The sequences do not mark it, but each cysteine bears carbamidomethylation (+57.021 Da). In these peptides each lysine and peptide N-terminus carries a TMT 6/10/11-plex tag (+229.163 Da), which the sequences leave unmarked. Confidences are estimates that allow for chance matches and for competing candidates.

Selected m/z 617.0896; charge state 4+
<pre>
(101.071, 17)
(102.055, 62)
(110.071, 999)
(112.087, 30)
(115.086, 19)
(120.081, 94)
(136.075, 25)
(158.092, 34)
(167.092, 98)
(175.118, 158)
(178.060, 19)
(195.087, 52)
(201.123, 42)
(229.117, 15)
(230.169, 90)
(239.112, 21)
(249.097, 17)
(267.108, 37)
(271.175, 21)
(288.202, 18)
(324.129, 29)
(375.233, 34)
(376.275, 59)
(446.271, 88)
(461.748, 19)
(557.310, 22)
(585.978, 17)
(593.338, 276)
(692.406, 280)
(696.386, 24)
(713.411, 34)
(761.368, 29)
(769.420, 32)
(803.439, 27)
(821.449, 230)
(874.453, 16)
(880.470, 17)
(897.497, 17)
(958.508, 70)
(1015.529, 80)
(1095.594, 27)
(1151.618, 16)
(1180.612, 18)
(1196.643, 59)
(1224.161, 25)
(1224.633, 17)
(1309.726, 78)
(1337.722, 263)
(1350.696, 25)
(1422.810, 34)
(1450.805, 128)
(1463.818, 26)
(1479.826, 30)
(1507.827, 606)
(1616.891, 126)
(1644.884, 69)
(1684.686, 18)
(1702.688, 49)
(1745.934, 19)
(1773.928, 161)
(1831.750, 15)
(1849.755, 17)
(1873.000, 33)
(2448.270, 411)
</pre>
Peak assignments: y1 (175.12), y2 (288.20), y3 (375.23), y4 (446.27), y5 (593.34), y6 (692.41), y7 (821.45), y8 (958.51), y9 (1015.53), b3 (557.31), b4 (713.41), b6 (897.50), b8 (1095.59), b9 (1224.63), b10 (1337.72), b11 (1450.81), b12 (1507.83), b13 (1644.88), b14 (1773.93), b15 (1873.00), y1-NH3 (158.09), y2-NH3 (271.18), y7-H2O (803.44), b4-NH3 (696.39), b6-NH3 (880.47), a9 (1196.64), a10 (1309.73), a11 (1422.81), a12 (1479.83), a13 (1616.89), a14 (1745.93), int(GH-CO) (167.09), int(GH) (195.09), int(SL) (201.12), int(EV) (229.12), int(HE-CO) (239.11), int(HE-H2O) (249.10), int(HE) (267.11), int(GHE) (324.13), imm E (102.06), imm H (110.07), imm R-NH3 (112.09), imm F (120.08), cleaved tag (230.17)
Assignment: PTERPSPTELLGHEVFASLR
Conf.: 0.99
Molecular formula: C107[13C]4H178N29[15N]O33
Mass error: +0.6 ppm
Matched intensity: 84%
Bonds covered: 15 of 19
Observed mass: 2464.329 Da

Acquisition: Species sampled: Nematostella vectensis. Sample conditions: material: decellularized mesoglea (extracellular matrix). Digestion protease: trypsin. Acquisition was done on Q Exactive.